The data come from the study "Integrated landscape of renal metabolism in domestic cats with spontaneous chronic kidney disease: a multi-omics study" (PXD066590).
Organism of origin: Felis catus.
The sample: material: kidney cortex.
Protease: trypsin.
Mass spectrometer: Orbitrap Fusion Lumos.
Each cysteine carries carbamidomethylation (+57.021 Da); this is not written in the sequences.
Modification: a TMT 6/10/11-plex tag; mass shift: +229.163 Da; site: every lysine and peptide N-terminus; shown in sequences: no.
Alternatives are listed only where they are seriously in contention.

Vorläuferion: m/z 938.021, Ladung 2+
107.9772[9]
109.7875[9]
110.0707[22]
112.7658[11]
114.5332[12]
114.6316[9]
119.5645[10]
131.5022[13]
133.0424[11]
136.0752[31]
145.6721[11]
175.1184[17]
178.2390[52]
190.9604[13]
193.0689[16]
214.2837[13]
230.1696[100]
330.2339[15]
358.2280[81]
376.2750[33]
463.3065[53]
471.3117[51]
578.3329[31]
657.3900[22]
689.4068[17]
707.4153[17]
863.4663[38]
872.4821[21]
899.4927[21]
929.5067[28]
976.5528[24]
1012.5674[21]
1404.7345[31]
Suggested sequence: QIWQNLGLDDSK
Estimated probability: 99%
Elemental formula: C78[13C]8H137N19[15N]2O25 | Monoisotopic mass: 1874.0304 Da | Explained intensity: 64% | Backbone bonds with an ion: 8 of 11 | Protein match: Alanine--tRNA ligase (AARS1, A0ABI7WAV0) | Order not fixed by the main ion series: Q4-N5, G7-D9
Ion assignments: cleaved tag 230.1696 | a1 330.2339 | b1 358.2280 | y1 376.2750 | y2 463.3065 | b2 471.3117 | y3 578.3329 | b3 657.3900 | y6 863.4663 | b5 899.4927 | precursor-NH3++ 929.5067 | y7 976.5528 | b6 1012.5674 | y10 1404.7345